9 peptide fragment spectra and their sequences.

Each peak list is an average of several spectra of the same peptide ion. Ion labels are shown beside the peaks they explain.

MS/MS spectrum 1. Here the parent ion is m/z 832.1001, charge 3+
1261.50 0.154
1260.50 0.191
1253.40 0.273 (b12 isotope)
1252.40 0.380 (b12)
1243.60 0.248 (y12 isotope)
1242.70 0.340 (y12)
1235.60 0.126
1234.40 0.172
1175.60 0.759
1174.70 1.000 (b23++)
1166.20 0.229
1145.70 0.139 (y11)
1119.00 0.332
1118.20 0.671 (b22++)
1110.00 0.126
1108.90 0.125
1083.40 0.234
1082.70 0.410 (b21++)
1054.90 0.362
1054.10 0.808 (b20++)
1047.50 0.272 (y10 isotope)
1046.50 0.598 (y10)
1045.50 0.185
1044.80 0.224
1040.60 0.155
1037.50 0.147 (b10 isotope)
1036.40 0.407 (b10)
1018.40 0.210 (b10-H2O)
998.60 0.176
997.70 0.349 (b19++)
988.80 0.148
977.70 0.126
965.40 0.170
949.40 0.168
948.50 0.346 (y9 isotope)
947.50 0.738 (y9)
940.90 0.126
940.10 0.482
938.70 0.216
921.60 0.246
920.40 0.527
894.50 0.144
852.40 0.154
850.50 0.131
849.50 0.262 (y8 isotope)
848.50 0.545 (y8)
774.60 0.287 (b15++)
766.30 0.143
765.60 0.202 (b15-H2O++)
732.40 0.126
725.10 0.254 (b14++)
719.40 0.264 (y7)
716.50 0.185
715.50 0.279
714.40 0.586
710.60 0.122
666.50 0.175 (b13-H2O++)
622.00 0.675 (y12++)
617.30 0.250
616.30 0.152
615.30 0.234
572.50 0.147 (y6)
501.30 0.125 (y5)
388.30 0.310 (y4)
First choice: EETLAQHGAVSEPVVVEM[Oxidation]AIGALK
Probability correct: 99%
Alternatives: none found
Elemental formula: C108H180N28O37S
Calculated monoisotopic mass: 2493.2785 Da
Share of listed intensity explained: 56%
Bond coverage: 13 of 23
Organism: Escherichia coli
Residues the ladder does not order: E1-V10, S11-E12

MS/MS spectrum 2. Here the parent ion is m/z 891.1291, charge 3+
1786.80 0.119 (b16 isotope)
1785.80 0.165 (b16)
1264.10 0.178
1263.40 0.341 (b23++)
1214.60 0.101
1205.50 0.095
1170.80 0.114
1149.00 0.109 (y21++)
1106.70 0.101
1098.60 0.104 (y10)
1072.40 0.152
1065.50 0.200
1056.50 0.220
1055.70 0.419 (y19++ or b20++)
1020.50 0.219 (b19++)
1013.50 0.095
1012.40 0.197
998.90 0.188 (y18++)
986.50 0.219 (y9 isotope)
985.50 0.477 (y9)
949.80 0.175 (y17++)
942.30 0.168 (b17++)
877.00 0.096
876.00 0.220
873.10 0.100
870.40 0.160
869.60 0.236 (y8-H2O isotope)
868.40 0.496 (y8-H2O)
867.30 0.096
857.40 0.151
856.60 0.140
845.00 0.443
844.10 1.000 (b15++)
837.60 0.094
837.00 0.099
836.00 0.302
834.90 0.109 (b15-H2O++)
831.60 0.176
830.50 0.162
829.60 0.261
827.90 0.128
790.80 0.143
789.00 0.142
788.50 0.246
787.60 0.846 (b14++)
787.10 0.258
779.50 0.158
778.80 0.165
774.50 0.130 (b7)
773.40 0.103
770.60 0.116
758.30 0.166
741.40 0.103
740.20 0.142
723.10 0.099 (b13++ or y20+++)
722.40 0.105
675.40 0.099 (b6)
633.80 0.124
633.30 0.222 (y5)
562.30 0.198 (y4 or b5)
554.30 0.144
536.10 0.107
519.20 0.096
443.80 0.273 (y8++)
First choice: DLFEGLVNQNEKGEIVPGVATQWK
Probability correct: 99%
Alternatives: none found
Elemental formula: C120H187N31O38
Calculated monoisotopic mass: 2670.3653 Da
Share of listed intensity explained: 50%
Bond coverage: 9 of 23
Organism: Escherichia coli
Residues the ladder does not order: D1-F3, E4-L6, N8-E14, G18-V19, A20-W23

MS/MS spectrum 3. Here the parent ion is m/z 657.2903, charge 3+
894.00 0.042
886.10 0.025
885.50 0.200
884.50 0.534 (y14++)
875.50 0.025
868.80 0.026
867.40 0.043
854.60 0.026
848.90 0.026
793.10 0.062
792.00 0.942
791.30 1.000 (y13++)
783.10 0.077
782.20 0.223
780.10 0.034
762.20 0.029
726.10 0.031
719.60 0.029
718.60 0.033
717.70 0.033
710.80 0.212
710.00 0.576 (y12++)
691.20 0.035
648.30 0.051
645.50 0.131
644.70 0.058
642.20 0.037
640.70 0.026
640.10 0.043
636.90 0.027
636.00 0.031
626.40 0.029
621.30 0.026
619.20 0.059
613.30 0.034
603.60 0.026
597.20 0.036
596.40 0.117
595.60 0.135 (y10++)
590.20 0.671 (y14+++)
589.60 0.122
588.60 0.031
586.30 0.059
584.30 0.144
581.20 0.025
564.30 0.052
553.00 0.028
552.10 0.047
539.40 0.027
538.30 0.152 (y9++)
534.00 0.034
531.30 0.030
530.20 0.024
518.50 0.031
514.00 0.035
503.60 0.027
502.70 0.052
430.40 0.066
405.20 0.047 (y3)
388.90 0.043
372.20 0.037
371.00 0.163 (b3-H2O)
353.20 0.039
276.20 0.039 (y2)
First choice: DSWYDLDAHYDALETR
Probability correct: 99%
Alternatives: none found
Elemental formula: C87H120N22O31
Calculated monoisotopic mass: 1968.8490 Da
Share of listed intensity explained: 46%
Bond coverage: 7 of 15
Organism: Escherichia coli
Residues the ladder does not order: D1-S2, D5-L6, A8-L13, T15-R16

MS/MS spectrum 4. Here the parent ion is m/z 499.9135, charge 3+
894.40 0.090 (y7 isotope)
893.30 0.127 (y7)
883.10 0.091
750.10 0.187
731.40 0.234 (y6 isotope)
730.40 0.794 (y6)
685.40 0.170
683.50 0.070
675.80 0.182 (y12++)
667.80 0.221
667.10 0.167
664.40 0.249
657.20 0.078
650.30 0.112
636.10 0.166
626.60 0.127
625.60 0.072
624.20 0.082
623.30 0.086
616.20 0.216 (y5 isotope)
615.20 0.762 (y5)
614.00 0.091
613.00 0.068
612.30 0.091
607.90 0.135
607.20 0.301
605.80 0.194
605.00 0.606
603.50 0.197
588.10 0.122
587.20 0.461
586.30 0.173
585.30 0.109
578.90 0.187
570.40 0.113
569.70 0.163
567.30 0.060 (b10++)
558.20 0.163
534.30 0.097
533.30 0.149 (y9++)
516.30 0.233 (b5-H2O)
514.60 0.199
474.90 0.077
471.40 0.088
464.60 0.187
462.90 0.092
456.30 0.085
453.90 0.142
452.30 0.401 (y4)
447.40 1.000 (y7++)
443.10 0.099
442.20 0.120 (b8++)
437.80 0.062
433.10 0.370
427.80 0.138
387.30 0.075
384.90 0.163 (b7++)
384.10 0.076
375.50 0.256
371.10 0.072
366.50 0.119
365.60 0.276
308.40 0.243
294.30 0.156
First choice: FATITAYDYSFAK
Probability correct: 99%
Alternatives: none found
Elemental formula: C72H100N14O21
Calculated monoisotopic mass: 1496.7187 Da
Share of listed intensity explained: 36%
Bond coverage: 7 of 12
Organism: Escherichia coli
Residues the ladder does not order: A2-I4, T5-A6, F11-K13

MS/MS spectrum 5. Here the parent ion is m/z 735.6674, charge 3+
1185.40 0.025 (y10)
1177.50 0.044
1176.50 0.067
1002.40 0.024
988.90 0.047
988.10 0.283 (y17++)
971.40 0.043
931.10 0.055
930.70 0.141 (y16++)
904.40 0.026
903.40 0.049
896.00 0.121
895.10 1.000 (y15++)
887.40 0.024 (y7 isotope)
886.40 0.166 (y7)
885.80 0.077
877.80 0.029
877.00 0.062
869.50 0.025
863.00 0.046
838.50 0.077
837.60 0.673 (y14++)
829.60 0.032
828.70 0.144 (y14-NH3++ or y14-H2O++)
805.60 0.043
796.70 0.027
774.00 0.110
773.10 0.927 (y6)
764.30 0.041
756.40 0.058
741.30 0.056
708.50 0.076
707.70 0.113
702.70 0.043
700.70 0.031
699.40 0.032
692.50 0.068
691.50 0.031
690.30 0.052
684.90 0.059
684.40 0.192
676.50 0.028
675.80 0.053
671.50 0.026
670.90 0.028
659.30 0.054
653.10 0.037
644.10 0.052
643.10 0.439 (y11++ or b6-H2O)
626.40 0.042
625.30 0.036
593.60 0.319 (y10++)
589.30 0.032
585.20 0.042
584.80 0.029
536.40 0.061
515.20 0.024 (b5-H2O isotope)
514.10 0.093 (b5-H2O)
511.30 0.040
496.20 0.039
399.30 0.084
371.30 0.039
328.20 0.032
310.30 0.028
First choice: ETDADEIM[Oxidation]VNGQIFDHQAR
Probability correct: 99%
Alternatives: none found
Elemental formula: C91H141N27O35S
Calculated monoisotopic mass: 2203.9804 Da
Share of listed intensity explained: 62%
Bond coverage: 7 of 18
Organism: Escherichia coli
Residues the ladder does not order: E1-T2, E6-V9, N10-Q12, F14-R19

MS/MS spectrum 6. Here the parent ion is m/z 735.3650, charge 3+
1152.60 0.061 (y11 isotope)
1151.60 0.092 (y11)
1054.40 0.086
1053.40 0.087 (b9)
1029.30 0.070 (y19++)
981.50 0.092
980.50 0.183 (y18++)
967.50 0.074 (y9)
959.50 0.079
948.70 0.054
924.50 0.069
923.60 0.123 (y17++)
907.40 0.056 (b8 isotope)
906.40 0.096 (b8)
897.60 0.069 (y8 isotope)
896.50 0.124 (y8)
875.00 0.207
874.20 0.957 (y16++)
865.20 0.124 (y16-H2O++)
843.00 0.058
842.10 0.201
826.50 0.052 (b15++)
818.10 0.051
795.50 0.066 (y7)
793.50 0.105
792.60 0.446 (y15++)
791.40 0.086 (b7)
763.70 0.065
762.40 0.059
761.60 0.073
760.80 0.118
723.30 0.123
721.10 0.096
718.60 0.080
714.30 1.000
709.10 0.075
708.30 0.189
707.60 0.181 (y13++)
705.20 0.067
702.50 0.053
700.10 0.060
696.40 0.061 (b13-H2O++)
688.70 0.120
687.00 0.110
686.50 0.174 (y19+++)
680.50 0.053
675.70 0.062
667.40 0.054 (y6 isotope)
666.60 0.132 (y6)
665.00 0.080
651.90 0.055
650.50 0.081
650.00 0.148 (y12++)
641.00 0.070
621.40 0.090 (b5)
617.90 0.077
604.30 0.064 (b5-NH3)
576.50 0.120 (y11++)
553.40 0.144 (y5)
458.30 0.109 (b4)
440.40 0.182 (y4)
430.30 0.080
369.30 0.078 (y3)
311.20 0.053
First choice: FPNVYGIDM[Oxidation]PSATELIAHGR
Probability correct: 99%
Alternatives: none found
Elemental formula: C98H150N26O30S
Calculated monoisotopic mass: 2203.0732 Da
Share of listed intensity explained: 52%
Bond coverage: 15 of 19
Organism: Escherichia coli
Residues the ladder does not order: G6-I7, P10-S11, H18-R20

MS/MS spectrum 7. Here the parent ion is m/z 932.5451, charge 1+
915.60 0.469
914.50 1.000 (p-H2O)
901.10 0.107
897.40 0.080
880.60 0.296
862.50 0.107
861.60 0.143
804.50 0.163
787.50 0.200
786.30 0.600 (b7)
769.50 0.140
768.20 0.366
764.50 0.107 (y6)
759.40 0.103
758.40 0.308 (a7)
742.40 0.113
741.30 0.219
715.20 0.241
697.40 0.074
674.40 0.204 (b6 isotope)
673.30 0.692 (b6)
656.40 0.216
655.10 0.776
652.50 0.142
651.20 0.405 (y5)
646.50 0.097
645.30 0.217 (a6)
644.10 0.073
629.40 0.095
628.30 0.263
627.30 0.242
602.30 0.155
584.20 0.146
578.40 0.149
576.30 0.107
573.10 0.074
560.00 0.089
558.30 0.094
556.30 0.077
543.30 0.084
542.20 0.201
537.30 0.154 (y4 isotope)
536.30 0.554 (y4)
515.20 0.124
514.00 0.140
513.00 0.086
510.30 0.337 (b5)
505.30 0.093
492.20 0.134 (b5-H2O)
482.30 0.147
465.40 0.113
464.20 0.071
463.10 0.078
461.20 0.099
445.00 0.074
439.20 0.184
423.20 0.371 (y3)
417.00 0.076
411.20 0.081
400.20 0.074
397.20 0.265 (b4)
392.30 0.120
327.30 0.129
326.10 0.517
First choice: APLDIYLK
Probability correct: 99%
Alternatives: none found
Elemental formula: C45H73N9O12
Calculated monoisotopic mass: 931.5379 Da
Share of listed intensity explained: 40%
Bond coverage: 6 of 7
Organism: Escherichia coli
Residues the ladder does not order: A1-P2

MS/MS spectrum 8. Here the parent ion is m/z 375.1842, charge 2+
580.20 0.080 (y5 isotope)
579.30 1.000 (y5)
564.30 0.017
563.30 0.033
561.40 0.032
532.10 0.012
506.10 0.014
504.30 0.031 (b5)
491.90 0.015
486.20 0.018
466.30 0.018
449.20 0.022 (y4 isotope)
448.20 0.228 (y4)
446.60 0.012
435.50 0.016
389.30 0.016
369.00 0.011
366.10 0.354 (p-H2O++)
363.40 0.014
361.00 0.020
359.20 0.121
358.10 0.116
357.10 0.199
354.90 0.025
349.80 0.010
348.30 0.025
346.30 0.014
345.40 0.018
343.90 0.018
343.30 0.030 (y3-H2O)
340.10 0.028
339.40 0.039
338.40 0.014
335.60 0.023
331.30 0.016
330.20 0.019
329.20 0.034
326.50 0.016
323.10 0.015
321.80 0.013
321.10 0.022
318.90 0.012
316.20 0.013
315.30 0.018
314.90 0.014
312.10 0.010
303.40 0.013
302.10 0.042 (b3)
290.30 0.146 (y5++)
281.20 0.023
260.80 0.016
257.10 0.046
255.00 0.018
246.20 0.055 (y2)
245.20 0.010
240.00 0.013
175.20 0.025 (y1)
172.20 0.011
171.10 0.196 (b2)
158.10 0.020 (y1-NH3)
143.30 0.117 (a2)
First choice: AVMSDAR
Probability correct: 99%
Alternatives: none found
Elemental formula: C29H52N10O11S
Calculated monoisotopic mass: 748.3538 Da
Share of listed intensity explained: 65%
Bond coverage: 4 of 6
Organism: Escherichia coli
Residues the ladder does not order: A1-V2, S4-D5

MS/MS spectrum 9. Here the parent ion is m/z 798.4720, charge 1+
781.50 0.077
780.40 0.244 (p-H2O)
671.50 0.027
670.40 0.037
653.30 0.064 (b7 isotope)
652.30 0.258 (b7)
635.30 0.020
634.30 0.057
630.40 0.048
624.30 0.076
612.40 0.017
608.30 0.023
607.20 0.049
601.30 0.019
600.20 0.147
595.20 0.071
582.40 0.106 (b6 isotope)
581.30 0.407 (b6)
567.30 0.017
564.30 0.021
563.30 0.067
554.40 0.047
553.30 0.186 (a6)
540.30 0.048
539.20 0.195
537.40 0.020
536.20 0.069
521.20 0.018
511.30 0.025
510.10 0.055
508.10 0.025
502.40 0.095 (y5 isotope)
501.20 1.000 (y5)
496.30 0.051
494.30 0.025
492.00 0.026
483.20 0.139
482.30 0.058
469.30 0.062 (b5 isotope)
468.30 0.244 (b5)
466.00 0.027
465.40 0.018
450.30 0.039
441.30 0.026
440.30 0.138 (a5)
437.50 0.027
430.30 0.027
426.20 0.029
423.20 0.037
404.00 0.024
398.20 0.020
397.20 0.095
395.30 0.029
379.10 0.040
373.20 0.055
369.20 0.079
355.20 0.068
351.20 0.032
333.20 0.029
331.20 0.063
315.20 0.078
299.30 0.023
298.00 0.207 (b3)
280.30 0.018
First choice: APEAVIAK
Probability correct: 99%
Alternatives: none found
Elemental formula: C36H63N9O11
Calculated monoisotopic mass: 797.4647 Da
Share of listed intensity explained: 55%
Bond coverage: 4 of 7
Organism: Escherichia coli
Residues the ladder does not order: A1-E3, A4-V5

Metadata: The sample analysed here came from Escherichia coli. Precursor fragmentation: CID. Fragment masses are of low resolution, good to about 0.5 m/z.